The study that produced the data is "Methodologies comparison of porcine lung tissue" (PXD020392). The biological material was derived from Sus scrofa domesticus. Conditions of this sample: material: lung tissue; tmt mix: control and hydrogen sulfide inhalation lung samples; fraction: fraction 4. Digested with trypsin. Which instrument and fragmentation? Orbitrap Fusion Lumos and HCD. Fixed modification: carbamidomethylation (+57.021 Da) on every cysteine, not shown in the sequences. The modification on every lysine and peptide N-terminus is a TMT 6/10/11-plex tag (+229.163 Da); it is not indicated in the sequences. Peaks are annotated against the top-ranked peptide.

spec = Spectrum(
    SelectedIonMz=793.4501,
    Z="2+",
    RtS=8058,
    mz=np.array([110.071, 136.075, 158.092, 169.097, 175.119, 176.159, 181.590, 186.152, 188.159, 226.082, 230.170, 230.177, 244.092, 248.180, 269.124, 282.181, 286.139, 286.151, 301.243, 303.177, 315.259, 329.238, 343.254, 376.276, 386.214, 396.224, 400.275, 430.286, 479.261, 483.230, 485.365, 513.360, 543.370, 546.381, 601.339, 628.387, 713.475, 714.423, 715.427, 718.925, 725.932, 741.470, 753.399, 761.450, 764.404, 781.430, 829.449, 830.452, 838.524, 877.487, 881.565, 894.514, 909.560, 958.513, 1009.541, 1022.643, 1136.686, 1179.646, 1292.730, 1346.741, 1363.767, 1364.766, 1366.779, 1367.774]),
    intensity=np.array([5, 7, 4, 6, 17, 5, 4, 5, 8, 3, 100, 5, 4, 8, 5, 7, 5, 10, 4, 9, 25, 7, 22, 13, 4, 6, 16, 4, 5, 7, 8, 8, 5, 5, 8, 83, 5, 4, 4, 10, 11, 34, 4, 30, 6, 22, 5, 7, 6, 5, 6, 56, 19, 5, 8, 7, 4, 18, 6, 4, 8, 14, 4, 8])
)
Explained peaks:
mz,ion
175.119,y1 +R
303.177,y2 +Q
958.513,y8
343.254,b1 +I
400.275,b2 +G
513.360,b3 +L
628.387,b4 +D
741.470,b5 +L
838.524,b6 +P
909.560,b7 +A
1022.643,b8 +L
1136.686,b9 +N
158.092,y1-NH3
286.151,y2-NH3
386.214,y3-CH4SO
781.430,y7-CH4SO
894.514,y8-CH4SO
1009.541,y9-CH4SO
1179.646,y11-CH4SO
315.259,a1
485.365,a3
713.475,a5
881.565,a7
761.450,parent-CH4SO 2+
282.181,internal LPA
286.139,internal GLD
396.224,internal PALN
230.170,intact tag
Proposed peptide: IGLDLPALNM(+15.99)QR
Confidence: very high
Precursor mass error: -0.3 ppm
Bond coverage: 11 of 11
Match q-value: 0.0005
Observed mass: 1584.886 Da